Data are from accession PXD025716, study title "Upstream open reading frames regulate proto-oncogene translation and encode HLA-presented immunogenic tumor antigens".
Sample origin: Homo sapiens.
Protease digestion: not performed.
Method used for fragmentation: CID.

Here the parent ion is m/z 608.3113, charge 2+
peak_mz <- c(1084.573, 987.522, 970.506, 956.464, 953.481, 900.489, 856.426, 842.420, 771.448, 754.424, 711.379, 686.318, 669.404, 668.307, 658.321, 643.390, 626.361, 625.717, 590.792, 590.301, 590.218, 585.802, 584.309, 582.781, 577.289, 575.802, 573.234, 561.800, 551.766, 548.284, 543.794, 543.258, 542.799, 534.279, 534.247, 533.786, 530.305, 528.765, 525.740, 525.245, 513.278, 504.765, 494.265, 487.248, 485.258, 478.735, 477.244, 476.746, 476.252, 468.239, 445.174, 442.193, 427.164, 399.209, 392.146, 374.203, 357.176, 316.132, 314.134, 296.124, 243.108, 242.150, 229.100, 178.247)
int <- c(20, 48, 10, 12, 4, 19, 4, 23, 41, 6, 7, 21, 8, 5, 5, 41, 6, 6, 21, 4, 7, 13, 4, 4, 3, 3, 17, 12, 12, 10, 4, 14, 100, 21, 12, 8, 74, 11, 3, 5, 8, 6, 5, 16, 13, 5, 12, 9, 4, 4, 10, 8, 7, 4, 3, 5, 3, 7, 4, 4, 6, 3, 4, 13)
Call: MPSEQIRNQL
P(correct): 99%
Modified residues: none; Monoisotopic mass: 1214.6078 Da; Precursor mass error: +0.2 ppm; Share of listed intensity explained: 60%; Bonds covered: 8 of 9; Source protein: Eukaryotic translation initiation factor 3 subunit A (EIF3A, Q14152); Neutral mass: 1214.608 Da; Order taken from the database: Q9-L10
Annotated peaks: {"374.203": "y3", "530.305": "y4", "643.390": "y5", "771.448": "y6", "900.489": "y7", "987.522": "y8", "494.265": "y8 2+", "1084.573": "y9", "229.100": "b2", "316.132": "b3", "445.174": "b4", "573.234": "b5", "686.318": "b6", "842.420": "b7", "956.464": "b8", "478.735": "b8 2+", "242.150": "y2-H2O", "357.176": "y3-NH3", "513.278": "y4-NH3", "626.361": "y5-NH3", "754.424": "y6-NH3", "485.258": "y8-H2O 2+", "533.786": "y9-H2O 2+", "534.279": "y9-NH3 2+", "427.164": "b4-H2O", "668.307": "b6-H2O", "534.247": "b9-NH3 2+", "658.321": "a6", "243.108": "internal NQ", "296.124": "internal PSE-H2O", "314.134": "internal PSE", "399.209": "internal RNQ", "442.193": "internal PSEQ", "711.379": "internal PSEQIR"}